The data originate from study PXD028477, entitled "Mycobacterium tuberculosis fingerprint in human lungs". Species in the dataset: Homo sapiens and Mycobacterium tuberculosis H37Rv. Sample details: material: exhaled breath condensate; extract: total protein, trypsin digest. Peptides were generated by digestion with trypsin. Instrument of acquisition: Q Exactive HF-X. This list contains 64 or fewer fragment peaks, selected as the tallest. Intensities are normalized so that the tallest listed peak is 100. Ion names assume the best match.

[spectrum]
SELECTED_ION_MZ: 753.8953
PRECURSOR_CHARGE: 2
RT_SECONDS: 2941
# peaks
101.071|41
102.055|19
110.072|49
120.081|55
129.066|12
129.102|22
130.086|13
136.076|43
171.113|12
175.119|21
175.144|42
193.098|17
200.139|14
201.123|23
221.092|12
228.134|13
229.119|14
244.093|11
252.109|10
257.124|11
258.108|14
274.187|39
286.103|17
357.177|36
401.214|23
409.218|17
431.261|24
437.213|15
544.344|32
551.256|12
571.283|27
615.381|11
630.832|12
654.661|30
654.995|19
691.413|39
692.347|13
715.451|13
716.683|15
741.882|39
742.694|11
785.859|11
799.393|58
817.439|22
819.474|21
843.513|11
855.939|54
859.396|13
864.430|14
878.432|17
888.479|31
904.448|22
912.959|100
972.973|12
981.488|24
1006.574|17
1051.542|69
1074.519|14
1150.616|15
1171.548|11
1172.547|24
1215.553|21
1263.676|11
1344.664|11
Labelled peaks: y1 = 175.119, y7 = 817.439, y8 = 888.479, y9 = 1051.542, y10 = 1150.616, b2 = 229.119, b3 = 357.177, y11-H2O 2+ = 630.832, a2 = 201.123, Imm-Q = 101.071, Imm-E = 102.055, Imm-Y = 136.076
Likeliest peptide: VEQVYATELDALR, 0.99
PTMs: none
Chemical formula: C66H107N17O23
Mass error: +2.3 ppm
Protein match: Uncharacterized protein Rv0313 (Rv0313, P9WL03)
Precursor neutral mass: 1505.776 Da
Order taken from the database: V1-E2, T7-L12